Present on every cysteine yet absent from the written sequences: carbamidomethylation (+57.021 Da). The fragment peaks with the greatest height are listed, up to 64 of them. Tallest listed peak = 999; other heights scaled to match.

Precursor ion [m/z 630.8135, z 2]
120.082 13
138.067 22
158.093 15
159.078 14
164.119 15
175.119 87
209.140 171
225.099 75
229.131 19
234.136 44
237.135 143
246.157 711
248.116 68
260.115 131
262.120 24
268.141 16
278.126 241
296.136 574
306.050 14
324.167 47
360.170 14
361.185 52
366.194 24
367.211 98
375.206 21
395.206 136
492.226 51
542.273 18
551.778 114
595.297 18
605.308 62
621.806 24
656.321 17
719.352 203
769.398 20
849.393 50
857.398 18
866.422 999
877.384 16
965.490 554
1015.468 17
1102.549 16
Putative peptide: ASHVFNLMDAR (secure)
Mods: none
Theoretical neutral mass: 1259.6081 Da
Matched intensity: 93%
Bond coverage: 10 of 10
Protein: Glycine--tRNA ligase alpha subunit (glyQ, Q57EW2)
Position in protein: 257-267
Neutral mass: 1259.612 Da
Order taken from the database: none
Identified fragments: 866.422 [y7]; 246.157 [y2]; 296.136 [b3]; 965.490 [y8]; 278.126 [b3-H2O]; 719.352 [y6]; 209.140 [internal HV-CO]; 237.135 [internal HV]; 395.206 [b4]; 551.778 [y9²⁺]; 367.211 [a4]; 175.119 [y1]; 225.099 [internal SH]; 605.308 [y5]; 361.185 [y3]; 492.226 [y4]; 849.393 [y7-NH3]; 324.167 [internal SHV]; 621.806 [p-H2O²⁺]; 262.120 [internal FN]; 375.206 [internal FNL]; 769.398 [b7]; 229.131 [y2-NH3]; 595.297 [y10²⁺]; 542.273 [b5]; 1015.468 [b9]; 656.321 [b6]; 1102.549 [y9]; 268.141 [a3]; 158.093 [y1-NH3]; 159.078 [b2]; 120.082 [immonium F]

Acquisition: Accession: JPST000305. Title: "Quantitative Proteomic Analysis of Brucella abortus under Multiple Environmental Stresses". The sample material stems from Brucella abortus. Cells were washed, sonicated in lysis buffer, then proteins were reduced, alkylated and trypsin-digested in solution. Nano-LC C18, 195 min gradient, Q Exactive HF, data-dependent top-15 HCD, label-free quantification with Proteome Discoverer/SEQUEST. Peptides were produced with trypsin as the protease.